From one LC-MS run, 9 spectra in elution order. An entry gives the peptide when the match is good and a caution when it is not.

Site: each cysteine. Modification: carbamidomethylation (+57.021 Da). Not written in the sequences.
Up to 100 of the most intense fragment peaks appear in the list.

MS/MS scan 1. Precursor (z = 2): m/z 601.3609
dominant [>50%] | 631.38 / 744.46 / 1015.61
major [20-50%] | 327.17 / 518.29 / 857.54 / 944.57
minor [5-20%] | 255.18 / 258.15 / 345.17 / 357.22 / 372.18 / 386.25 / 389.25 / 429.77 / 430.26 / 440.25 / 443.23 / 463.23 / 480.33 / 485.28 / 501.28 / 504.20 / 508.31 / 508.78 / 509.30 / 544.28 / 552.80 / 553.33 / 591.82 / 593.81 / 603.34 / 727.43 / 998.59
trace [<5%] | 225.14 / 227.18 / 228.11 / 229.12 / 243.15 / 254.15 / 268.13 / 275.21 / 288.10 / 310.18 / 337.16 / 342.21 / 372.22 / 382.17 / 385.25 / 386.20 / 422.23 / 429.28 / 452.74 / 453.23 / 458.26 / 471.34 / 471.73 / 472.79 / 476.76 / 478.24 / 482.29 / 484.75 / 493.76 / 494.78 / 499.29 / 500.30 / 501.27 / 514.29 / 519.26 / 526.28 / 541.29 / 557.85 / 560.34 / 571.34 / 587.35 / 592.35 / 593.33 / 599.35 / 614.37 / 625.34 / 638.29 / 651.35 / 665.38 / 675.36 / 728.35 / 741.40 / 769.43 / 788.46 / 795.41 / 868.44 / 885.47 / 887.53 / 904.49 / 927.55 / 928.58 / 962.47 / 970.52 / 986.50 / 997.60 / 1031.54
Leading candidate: SVASILLENKK, near certain
Formula: C53H96N14O17 | Calculated mass: 1200.7078 Da | Cleavages seen: 8 of 10 | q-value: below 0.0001
Fragment ions: 227.18 (int IL), 243.15 (int NK), 327.17 (b4-H2O), 345.17 (b4), 372.22 (y3-NH3), 389.25 (y3), 429.28 (y7 2+), 430.26 (a5), 440.25 (b5-H2O), 458.26 (b5), 472.79 (y8 2+), 501.27 (y4-NH3), 508.31 (y9 2+), 518.29 (y4), 553.33 (b6-H2O), 557.85 (y10 2+), 571.34 (b6), 592.35 (precursor-H2O 2+), 631.38 (y5), 727.43 (y6-NH3), 744.46 (y6), 857.54 (y7), 927.55 (y8-NH3), 944.57 (y8), 997.60 (y9-H2O), 998.59 (y9-NH3), 1015.61 (y9)

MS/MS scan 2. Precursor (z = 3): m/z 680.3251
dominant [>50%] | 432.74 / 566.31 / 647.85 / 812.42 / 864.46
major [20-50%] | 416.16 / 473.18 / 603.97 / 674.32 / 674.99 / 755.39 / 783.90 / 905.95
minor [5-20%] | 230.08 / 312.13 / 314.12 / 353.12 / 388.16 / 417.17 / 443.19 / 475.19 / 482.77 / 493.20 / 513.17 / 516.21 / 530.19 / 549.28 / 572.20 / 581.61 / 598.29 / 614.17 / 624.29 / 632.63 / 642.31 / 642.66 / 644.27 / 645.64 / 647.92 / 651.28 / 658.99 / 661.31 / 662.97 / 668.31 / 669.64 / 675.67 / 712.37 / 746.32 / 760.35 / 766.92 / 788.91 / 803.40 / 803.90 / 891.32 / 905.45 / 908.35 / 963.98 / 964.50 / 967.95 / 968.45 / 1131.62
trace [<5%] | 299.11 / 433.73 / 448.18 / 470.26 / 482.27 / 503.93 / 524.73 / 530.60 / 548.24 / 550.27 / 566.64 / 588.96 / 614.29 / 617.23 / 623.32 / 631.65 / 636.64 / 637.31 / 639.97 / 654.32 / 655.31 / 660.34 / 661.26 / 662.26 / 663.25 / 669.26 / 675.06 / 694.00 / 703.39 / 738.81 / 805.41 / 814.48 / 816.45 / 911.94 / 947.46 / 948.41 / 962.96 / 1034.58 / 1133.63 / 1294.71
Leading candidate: NDWGGSQYPAVPGHEIVGR, near certain
Formula: C90H131N27O28 | Calculated mass: 2037.9657 Da | Cleavages seen: 11 of 18 | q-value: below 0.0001
Fragment ions: 230.08 (b2), 388.16 (a3), 416.16 (b3), 432.74 (y8 2+), 473.18 (b4), 482.27 (y9 2+), 513.17 (b5-NH3), 530.19 (b5), 566.31 (y11 2+), 603.97 (y17 3+), 617.23 (b6), 642.31 (y18 3+), 647.85 (y12 2+), 674.32 (precursor-H2O 3+), 755.39 (y14 2+), 783.90 (y15 2+), 803.40 (y16-H2O 2+), 803.90 (y16-NH3 2+), 812.42 (y16 2+), 864.46 (y8), 891.32 (b8-NH3), 905.45 (y17 2+), 908.35 (b8), 962.96 (y18 2+), 1034.58 (y10), 1131.62 (y11), 1294.71 (y12)

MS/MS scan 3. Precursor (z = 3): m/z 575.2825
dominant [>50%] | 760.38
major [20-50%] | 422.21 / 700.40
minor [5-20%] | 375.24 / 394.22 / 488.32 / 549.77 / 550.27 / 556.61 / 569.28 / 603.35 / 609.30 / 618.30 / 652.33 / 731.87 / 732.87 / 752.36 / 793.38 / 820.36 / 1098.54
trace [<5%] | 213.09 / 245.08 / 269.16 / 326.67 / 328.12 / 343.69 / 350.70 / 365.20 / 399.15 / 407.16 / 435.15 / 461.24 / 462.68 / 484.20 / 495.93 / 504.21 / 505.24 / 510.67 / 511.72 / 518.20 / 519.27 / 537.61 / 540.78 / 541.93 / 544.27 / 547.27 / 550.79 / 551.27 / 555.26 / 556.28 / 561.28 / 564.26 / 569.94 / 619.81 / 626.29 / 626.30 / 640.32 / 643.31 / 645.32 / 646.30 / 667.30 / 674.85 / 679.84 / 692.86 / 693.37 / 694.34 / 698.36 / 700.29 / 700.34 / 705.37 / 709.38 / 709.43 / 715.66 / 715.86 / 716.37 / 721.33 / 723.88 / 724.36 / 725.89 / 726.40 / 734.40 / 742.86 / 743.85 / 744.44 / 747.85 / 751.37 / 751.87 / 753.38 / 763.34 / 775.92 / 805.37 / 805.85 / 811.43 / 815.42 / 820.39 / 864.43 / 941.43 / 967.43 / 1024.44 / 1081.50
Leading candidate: GFGNIHPGEDPDLSIR, near certain
Formula: C75H114N22O25 | Calculated mass: 1722.8325 Da | Cleavages seen: 10 of 15 | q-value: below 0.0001
Fragment ions: 350.70 (y6 2+), 375.24 (y3), 399.15 (int PGED), 422.21 (int GNIH), 488.32 (y4), 504.21 (b10-NH3 2+), 549.77 (y10 2+), 550.27 (y10 2+ isotope), 569.28 (precursor-H2O 3+), 603.35 (y5), 609.30 (y11-H2O 2+), 618.30 (y11 2+), 626.30 (b6), 674.85 (y12 2+), 700.40 (y6), 731.87 (y13 2+), 751.37 (y14-H2O 2+), 751.87 (y14-NH3 2+), 760.38 (y14 2+), 763.34 (b8-NH3), 815.42 (y7), 1024.44 (b10), 1081.50 (y10-NH3), 1098.54 (y10)

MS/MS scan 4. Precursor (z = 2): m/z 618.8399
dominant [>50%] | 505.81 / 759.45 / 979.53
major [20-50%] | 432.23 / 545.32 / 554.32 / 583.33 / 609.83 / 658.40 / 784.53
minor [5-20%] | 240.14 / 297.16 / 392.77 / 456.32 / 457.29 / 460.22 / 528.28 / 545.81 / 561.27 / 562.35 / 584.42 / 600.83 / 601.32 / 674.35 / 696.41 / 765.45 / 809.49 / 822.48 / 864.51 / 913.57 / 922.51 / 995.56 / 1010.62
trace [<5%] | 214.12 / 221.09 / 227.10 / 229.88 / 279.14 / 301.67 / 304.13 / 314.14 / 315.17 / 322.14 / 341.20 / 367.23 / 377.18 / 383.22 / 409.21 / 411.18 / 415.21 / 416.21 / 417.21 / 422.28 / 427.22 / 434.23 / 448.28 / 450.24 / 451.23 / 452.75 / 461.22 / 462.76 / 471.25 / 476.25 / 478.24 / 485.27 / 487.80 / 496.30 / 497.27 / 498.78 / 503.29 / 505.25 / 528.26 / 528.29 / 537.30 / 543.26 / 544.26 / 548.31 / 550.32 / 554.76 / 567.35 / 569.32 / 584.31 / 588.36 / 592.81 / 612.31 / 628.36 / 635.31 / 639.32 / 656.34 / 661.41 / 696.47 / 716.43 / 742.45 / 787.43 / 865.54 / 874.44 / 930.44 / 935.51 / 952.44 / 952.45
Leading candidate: EKGYTLIWAR, near certain
Formula: C58H89N15O15 | Calculated mass: 1235.6663 Da | Cleavages seen: 7 of 9 | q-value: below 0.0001
Fragment ions: 240.14 (b2-H2O), 297.16 (b3-H2O), 315.17 (b3), 415.21 (y3-NH3), 432.23 (y3), 450.24 (int KGYT), 460.22 (b4-H2O), 528.29 (y4-NH3), 545.32 (y4), 545.81 (y9-NH3 2+), 554.32 (y9 2+), 561.27 (b5-H2O), 609.83 (precursor-H2O 2+), 658.40 (y5), 674.35 (b6-H2O), 759.45 (y6), 787.43 (b7-H2O), 922.51 (y7), 979.53 (y8)

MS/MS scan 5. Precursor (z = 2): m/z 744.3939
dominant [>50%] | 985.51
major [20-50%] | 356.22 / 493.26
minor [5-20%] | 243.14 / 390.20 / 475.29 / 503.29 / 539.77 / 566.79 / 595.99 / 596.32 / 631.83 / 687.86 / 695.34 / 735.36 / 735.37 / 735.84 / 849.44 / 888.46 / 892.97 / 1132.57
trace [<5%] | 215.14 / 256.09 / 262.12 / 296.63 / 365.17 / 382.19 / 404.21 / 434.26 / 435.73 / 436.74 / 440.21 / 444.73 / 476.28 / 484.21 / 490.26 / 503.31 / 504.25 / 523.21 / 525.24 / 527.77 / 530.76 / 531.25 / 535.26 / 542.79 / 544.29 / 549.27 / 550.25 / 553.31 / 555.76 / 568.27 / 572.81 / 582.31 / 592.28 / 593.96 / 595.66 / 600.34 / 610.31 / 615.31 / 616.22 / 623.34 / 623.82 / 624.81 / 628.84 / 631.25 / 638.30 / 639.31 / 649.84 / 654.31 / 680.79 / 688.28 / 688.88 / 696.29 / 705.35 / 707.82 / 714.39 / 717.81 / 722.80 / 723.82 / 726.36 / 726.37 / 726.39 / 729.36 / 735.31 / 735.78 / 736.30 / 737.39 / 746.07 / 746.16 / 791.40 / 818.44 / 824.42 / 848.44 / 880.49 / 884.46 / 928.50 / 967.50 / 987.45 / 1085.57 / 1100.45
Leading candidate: IELFPPGHYLSSK, near certain
Formula: C71H106N16O19 | Calculated mass: 1486.7820 Da | Cleavages seen: 7 of 12 | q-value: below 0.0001
Fragment ions: 215.14 (a2), 243.14 (b2), 356.22 (b3), 390.20 (int ELF), 434.26 (y4), 435.73 (y8-H2O 2+), 444.73 (y8 2+), 475.29 (a4), 493.26 (y9 2+), 503.29 (b4), 527.77 (b9 2+), 566.79 (y10 2+), 600.34 (b5), 623.34 (y11 2+), 687.86 (y12 2+), 791.40 (y7), 888.46 (y8), 967.50 (y9-H2O), 985.51 (y9), 1132.57 (y10)

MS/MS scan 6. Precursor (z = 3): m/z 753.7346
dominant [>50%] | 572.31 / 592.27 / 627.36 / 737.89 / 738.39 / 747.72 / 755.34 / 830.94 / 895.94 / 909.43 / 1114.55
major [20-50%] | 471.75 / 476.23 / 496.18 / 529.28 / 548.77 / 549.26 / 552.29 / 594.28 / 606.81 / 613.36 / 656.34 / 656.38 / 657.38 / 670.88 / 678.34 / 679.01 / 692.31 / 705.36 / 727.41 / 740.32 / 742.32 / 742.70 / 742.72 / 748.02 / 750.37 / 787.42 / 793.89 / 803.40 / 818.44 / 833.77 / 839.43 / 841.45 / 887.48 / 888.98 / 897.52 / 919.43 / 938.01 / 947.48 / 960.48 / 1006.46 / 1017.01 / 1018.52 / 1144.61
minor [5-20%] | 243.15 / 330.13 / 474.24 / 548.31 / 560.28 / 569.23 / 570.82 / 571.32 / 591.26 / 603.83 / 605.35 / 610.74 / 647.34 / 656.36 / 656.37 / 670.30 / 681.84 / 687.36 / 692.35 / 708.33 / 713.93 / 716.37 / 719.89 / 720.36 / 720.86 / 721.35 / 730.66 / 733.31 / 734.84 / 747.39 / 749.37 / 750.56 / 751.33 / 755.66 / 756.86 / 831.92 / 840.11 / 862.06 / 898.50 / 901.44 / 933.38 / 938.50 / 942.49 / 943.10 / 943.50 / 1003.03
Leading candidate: LINKWEIDKISNLTDEAEK, near certain
Formula: C100H163N25O34 | Calculated mass: 2258.1794 Da | Cleavages seen: 10 of 18 | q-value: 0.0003
Fragment ions: 330.13 (int EAE), 476.23 (y4), 560.28 (y10 2+), 570.82 (b9 2+), 571.32 (b9 2+ isotope), 591.26 (y5), 627.36 (b10 2+), 670.88 (b11 2+), 678.34 (y17 3+), 681.84 (y12 2+), 692.31 (y6), 738.39 (y13 2+), 747.72 (precursor-H2O 3+), 793.89 (y14-H2O 2+), 895.94 (y15 2+), 897.52 (b7), 919.43 (y8), 1006.46 (y9), 1017.01 (y17 2+)

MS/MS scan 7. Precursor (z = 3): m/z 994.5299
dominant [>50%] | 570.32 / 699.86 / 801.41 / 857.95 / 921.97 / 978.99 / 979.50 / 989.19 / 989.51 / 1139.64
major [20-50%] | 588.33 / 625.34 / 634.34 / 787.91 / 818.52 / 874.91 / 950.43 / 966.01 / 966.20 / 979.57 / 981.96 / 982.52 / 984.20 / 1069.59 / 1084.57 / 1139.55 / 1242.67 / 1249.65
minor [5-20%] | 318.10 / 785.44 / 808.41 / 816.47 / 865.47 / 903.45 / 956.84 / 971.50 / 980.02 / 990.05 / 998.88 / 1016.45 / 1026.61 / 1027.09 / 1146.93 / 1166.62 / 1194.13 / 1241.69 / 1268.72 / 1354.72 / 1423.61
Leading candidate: LKNQIDHLGFYSNAIQNPLQVELAQK, toss-up; alternatively LKNQLDHLGFYSNAIQNPLQVELAQK, toss-up
Leucine and isoleucine cannot be told apart here.
Fragment ions, assuming the first: 570.32 (y10 2+), 588.33 (y5), 625.34 (y11-H2O 2+), 634.34 (y11 2+), 699.86 (b12-H2O 2+), 801.41 (b14 2+), 857.95 (b15 2+), 921.97 (b16 2+), 956.84 (y25 3+), 978.99 (b17 2+), 1139.64 (y10), 1166.62 (b10), 1249.65 (y22 2+)

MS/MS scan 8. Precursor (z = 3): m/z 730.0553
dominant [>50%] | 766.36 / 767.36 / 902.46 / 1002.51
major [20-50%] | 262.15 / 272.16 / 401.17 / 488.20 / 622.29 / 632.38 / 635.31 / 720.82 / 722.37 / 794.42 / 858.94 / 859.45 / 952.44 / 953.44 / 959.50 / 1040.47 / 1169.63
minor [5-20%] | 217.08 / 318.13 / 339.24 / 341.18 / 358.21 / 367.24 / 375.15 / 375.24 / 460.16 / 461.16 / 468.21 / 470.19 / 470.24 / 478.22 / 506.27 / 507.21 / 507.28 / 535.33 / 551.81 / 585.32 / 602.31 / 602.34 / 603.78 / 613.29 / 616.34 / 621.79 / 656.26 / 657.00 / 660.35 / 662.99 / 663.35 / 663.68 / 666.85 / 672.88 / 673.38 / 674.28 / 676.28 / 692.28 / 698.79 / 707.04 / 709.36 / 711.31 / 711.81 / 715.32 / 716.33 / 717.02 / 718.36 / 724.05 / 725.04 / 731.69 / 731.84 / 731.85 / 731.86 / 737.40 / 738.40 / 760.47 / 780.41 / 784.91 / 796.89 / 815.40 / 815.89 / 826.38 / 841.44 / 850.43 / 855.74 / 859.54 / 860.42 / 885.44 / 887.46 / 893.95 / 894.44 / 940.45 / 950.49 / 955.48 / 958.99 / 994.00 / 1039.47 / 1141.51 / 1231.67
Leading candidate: ALSISENEIENEVKPFIQK, near certain
Formula: C97H158N24O33 | Calculated mass: 2187.1423 Da | Cleavages seen: 13 of 18 | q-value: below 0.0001
Fragment ions: 272.16 (b3), 358.21 (int PFI), 367.24 (b4-H2O), 460.16 (int SENE), 535.33 (y4), 551.81 (y9 2+), 616.34 (y10 2+), 632.38 (y5), 672.88 (y11 2+), 724.05 (precursor-H2O 3+), 737.40 (y12 2+), 760.47 (y6), 794.42 (y13 2+), 850.43 (y14-NH3 2+), 858.94 (y14 2+), 859.45 (y14 2+ isotope), 859.54 (y7), 893.95 (y15-NH3 2+), 902.46 (y15 2+), 940.45 (b9-NH3), 950.49 (y16-NH3 2+), 958.99 (y16 2+), 959.50 (y16 2+ isotope), 994.00 (y17-NH3 2+), 1002.51 (y17 2+), 1231.67 (y10)
Likely also present: TDTTSWMEMISR [z=2] - 217.08 (b2), 262.15 (y2), 318.13 (b3), 506.27 (y4), 635.31 (y5), 766.36 (y6), 952.44 (y7), 1039.47 (y8)

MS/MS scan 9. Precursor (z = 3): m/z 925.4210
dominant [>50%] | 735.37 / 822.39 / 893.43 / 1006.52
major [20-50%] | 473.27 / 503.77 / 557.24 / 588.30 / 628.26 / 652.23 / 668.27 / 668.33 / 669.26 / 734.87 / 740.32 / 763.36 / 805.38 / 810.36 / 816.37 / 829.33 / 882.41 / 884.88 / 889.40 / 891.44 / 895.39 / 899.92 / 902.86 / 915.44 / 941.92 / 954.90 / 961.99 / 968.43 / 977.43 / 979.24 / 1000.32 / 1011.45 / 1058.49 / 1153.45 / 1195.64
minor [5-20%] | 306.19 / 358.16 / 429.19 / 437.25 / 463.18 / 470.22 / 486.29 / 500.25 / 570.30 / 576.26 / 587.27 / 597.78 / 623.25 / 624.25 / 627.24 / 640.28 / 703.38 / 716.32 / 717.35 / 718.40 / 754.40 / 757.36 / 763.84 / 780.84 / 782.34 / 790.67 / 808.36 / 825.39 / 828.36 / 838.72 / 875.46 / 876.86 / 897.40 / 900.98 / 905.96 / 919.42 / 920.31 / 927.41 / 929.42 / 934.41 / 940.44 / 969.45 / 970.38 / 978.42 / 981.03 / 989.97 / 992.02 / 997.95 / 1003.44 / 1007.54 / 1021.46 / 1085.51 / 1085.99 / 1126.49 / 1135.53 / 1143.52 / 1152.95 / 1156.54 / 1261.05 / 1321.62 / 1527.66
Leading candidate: DFQNYLNTFYFADELASFDPATGK, very likely
Formula: C129H176N28O41 | Calculated mass: 2773.2548 Da | Cleavages seen: 11 of 23 | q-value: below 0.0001
Fragment ions: 429.19 (int ADEL), 463.18 (int FADE), 473.27 (y5), 503.77 (y10 2+), 588.30 (y6), 668.27 (b5), 717.35 (y7-H2O), 735.37 (y7), 805.38 (y8-NH3), 816.37 (y15 2+), 822.39 (y8), 893.43 (y9), 895.39 (b7), 919.42 (precursor-H2O 3+), 940.44 (y17 2+), 978.42 (b8-H2O), 1006.52 (y10), 1126.49 (b9-NH3), 1135.53 (y20 2+), 1143.52 (b9), 1321.62 (y13)

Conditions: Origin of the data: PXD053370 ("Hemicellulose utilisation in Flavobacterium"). This sample is of Flavobacterium sp. F52 origin. Whole-cell proteomics of Flavobacterium strains grown on xyloglucan versus glucose as sole carbon source to identify the machinery for xyloglucan utilisation. Triplicate cultures were compared by label-free quantification, revealing an induced polysaccharide utilisation locus (XyGUL). Sample details: strain: DSM2064 (UW101); material: whole cells; medium: minimal A medium with xyloglucan. Protein cleavage by trypsin. Run on Orbitrap Fusion.